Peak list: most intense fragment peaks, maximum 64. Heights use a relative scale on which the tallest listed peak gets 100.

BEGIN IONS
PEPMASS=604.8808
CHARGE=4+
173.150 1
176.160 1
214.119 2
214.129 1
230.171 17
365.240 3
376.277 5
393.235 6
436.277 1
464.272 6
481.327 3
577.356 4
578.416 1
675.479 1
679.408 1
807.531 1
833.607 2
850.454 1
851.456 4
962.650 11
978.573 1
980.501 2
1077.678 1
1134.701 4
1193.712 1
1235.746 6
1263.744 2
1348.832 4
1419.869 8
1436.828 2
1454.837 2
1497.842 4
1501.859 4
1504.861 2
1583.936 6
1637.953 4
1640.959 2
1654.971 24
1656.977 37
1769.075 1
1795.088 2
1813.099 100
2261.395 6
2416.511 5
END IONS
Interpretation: (tmt)-QLALK(tmt)EAAGAAGSGK(tmt)K(tmt)
Posterior probability: 0.60
Matched peaks: 230.17 (tag ion), 376.28 (y1), 2416.51 (parent)

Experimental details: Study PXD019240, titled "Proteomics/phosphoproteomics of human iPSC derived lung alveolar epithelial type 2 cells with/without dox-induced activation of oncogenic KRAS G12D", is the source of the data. The sample was prepared from Homo sapiens. The enzyme used for digestion was trypsin. Acquired on Q Exactive HF-X. Where isotope peaks gave a fragment's charge, it was converted to its singly charged m/z.